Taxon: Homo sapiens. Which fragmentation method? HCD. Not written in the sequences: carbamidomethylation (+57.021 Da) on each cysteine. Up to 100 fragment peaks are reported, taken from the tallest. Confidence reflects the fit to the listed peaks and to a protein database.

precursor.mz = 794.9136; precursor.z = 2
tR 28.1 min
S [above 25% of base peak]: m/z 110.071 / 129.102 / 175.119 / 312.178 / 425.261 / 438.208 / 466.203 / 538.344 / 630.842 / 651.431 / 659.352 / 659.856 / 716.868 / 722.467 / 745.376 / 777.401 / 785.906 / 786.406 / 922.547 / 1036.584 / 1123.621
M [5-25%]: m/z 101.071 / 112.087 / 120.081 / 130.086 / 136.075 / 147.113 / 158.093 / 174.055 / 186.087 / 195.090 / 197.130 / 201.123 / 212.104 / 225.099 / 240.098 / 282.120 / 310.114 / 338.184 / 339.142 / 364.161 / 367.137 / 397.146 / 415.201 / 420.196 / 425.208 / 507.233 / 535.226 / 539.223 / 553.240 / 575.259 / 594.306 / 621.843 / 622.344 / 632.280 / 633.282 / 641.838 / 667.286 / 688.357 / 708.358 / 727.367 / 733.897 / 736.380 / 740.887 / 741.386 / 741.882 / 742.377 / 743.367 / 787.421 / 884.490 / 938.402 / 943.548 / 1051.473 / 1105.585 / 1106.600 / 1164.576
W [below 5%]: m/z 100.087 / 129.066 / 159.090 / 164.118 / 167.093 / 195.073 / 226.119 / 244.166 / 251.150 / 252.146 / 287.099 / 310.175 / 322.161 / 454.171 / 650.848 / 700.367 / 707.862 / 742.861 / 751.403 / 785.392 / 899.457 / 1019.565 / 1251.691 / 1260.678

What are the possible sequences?
VGN[Deamidated]GHSNEAALILHR, probability 99%

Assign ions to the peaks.
175.12 = y1, 312.18 = y2, 425.26 = y3, 538.34 = y4, 651.43 = y5, 722.47 = y6, 922.55 = y8, 1036.58 = y9, 1123.62 = y10, 1260.68 = y11, 630.84 = y11++, 659.35 = y12++, 716.87 = y13++, 745.38 = y14++, 466.20 = b5, 553.24 = b6, 667.29 = b7, 938.40 = b10, 1051.47 = b11, 1164.58 = b12, 707.86 = b14++, 158.09 = y1-NH3, 1019.57 = y9-NH3, 1106.60 = y10-NH3, 621.84 = y11-H2O++, 650.85 = y12-NH3++, 708.36 = y13-NH3++, 736.38 = y14-H2O++, 535.23 = b6-H2O, 129.10 = a2, 438.21 = a5, 785.91 = p-H2O++, 786.41 = p-NH3++, 225.10 = internal-HS, 251.15 = internal-LH, 282.12 = internal-GHS, 310.11 = internal-N[Deamidated]GH, 339.14 = internal-HSN, 367.14 = internal-GN[Deamidated]GH, 397.15 = internal-N[Deamidated]GHS, 110.07 = immonium H, 112.09 = immonium R-NH3, 622.34 = y11-H2O++ isotope, 659.86 = y12++ isotope